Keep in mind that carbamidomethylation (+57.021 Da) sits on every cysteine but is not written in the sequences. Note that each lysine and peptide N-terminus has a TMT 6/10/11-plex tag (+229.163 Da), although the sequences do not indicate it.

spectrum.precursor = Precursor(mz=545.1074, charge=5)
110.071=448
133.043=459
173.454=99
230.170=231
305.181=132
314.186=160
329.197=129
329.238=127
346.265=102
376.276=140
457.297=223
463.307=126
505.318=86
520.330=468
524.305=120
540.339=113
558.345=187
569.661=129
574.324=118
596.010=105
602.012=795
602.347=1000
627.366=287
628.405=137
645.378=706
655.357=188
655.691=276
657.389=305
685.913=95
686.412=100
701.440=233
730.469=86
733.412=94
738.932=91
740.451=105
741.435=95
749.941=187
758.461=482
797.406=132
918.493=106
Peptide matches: {"VQTSLCPAHQDKLQHGSK": "near certain"}
Modifications: only the fixed ones; Chemical formula: C109[13C]12H200N31[15N]3O34S; Precursor mass error: +0.2 ppm; Cleavages seen: 13 of 17; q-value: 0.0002; Measured neutral mass: 2720.501 Da; Residues the ladder does not order: A8-H9, D11-Q14
Matched peaks: 110.071 [imm(H)], 133.043 [imm(C(cam))], 230.170 [tag ion], 329.197 [y4(2+)], 329.238 [b1], 376.276 [y1], 457.297 [b2], 463.307 [y2], 520.330 [y3], 540.339 [b3-H2O], 558.345 [b3], 569.661 [y11(3+)], 602.012 [y12(3+)], 602.347 [y12(3+) isotope], 627.366 [b4-H2O], 645.378 [b4], 655.357 [y13(3+)], 655.691 [y13(3+) isotope], 657.389 [y4], 685.913 [y8(2+)], 686.412 [y8(2+) isotope], 730.469 [a5], 740.451 [b5-H2O], 741.435 [b5-NH3], 749.941 [y9(2+)], 758.461 [b5], 918.493 [b6]

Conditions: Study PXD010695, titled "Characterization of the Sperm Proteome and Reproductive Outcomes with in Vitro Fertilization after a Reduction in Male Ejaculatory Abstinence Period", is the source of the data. Sample origin: Homo sapiens. Conditions of this sample: material: sperm from semen; clinical group: normal. Protein digestion was performed with trypsin. Run on Orbitrap Fusion, fragmented with HCD.